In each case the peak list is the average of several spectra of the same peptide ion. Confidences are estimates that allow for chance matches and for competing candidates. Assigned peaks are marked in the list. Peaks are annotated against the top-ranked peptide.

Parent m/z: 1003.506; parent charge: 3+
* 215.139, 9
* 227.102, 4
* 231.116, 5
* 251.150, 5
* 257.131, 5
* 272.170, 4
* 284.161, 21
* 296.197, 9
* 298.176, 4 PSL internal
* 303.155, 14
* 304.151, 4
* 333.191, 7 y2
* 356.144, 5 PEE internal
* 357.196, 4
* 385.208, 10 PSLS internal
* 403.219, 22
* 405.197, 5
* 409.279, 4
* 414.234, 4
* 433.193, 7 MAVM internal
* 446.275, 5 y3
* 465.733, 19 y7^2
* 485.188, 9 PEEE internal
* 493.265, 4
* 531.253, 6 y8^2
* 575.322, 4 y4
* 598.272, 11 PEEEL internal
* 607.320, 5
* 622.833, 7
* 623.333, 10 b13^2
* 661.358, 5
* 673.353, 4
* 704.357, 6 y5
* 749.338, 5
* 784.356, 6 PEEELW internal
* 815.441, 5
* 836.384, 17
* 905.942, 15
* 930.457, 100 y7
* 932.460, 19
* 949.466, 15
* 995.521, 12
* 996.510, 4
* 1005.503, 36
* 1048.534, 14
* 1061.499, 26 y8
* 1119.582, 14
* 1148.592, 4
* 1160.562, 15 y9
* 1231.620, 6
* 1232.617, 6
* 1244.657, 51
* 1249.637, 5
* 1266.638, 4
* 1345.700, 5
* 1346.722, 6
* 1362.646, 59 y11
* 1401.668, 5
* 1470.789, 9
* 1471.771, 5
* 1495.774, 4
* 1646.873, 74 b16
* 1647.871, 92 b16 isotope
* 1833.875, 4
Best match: TVNAAVPPSLSAHC(+57.02)LKMAVMPEEELWK
Match confidence: high, 90%
Other candidates: none
Calculated mass: 3007.4970 Da | Residues whose order the peaks leave open: T1-H13, C14-K16, M17-A18, P21-E22, W26-K27

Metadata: Source species: Escherichia coli. Dissociation method: HCD.